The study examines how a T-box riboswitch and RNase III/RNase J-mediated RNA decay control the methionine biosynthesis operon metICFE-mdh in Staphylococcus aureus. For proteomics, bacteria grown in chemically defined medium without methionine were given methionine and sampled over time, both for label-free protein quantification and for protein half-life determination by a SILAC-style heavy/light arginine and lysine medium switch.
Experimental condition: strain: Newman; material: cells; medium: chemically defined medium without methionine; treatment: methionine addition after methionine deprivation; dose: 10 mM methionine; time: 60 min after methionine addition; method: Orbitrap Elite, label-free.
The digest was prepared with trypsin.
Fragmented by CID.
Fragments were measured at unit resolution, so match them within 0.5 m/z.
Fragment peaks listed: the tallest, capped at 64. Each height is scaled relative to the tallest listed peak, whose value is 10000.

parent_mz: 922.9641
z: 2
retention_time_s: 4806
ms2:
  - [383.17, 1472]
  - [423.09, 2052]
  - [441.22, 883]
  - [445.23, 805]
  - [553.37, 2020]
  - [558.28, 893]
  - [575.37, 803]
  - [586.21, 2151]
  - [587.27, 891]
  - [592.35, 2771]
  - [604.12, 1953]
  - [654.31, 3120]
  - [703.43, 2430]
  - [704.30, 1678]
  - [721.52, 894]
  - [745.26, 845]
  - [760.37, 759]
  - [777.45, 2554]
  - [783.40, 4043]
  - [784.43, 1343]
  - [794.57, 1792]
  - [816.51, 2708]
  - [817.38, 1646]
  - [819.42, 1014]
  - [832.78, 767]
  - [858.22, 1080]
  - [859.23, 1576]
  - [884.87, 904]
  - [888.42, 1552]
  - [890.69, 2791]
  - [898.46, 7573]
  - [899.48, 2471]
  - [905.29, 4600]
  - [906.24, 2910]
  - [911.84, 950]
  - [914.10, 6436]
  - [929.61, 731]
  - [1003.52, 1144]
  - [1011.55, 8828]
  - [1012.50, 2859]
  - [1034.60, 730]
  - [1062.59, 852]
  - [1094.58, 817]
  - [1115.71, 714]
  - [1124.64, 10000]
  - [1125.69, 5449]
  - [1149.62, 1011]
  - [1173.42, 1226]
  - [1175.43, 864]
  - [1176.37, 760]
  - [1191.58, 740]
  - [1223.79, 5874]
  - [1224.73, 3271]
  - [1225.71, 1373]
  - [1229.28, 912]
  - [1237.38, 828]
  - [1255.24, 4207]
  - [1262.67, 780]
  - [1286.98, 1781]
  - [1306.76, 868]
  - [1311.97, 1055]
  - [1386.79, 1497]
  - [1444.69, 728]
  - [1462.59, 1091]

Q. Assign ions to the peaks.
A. y3 (383.17), b4-H2O (441.22), y5 (553.37), y6 (654.31), y7 (783.40), y7 M+1 (784.43), y14 2+ (794.57), b7-H2O (816.51), y8 (898.46), y8 M+1 (899.48), precursor-H2O 2+ (914.10), b8-H2O (929.61), y9 (1011.55), y9 M+1 (1012.50), a9 (1034.60), b9 (1062.59), y10 (1124.64), y10 M+1 (1125.69), b10 (1191.58), y11 (1223.79), y11 M+1 (1224.73), y12 (1386.79), b13-H2O (1444.69), b13 (1462.59)

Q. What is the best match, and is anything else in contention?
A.
- EQNSYVIIDETGIHAR [high]

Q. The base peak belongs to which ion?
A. Identity of m/z 1124.64: y10 - the last 10 residues (IIDETGIHAR), charge 1+.